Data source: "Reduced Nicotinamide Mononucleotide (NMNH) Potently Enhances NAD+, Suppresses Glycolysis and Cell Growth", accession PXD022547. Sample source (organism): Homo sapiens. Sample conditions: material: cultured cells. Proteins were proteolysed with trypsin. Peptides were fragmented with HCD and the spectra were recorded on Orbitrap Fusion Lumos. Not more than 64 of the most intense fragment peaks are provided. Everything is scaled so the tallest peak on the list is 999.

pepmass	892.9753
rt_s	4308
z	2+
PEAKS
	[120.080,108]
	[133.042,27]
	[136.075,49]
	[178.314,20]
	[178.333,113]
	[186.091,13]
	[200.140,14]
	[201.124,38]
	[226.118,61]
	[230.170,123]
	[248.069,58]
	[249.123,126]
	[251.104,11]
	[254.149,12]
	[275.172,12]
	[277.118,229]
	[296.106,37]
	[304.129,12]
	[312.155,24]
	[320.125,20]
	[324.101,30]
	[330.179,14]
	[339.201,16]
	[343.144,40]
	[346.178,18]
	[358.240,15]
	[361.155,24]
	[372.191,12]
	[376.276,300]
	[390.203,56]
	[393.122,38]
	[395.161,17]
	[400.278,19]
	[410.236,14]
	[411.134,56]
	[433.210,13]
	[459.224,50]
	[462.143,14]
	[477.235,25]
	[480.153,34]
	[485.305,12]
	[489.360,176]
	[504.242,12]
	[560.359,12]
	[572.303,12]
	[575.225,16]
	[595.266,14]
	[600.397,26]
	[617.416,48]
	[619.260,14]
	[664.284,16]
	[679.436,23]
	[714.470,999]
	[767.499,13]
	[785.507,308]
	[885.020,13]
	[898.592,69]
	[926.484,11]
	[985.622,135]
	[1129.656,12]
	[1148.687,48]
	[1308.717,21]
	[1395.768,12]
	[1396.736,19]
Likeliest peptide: FELSC(+57.02)YSLAPQIK(+229.16), almost certain
Modifications: carbamidomethylation on C5 and a TMT 6/10/11-plex tag on K13 | Molecular formula: C79[13C]4H130N17[15N]O23S | Calculated mass: 1783.9381 Da | Mass error: -1.2 ppm | Intensity explained: 85% | Source protein: Argininosuccinate synthase (ASS1, P00966) | Position in protein: 128-140 | Organism: Homo sapiens | Neutral mass: 1783.936 Da
Fragment assignments: 714.47 = y4+; 785.51 = y5+; 376.28 = y1+; 277.12 = b2+; 489.36 = y2+; 985.62 = y7+; 249.12 = a2+; 230.17 = cleaved tag; 120.08 = Imm-F; 898.59 = y6+; 226.12 = internal-PQ; 248.07 = internal-SC(+57.02); 390.20 = b3+; 411.13 = internal-SC(+57.02)Y; 459.22 = b4-H2O+; 136.08 = Imm-Y; 617.42 = y3+; 1148.69 = y8+; 343.14 = internal-LSC(+57.02)-H2O; 201.12 = internal-LS; 393.12 = internal-SC(+57.02)Y-H2O; 296.11 = internal-C(+57.02)Y-CO; 324.10 = internal-C(+57.02)Y; 133.04 = Imm-C(cam); 600.40 = y3-NH3+; 477.24 = b4+; 361.16 = internal-LSC(+57.02); 1308.72 = y9+; 339.20 = internal-PQI; 619.26 = b5-H2O+; 372.19 = b3-H2O+; 251.10 = internal-YS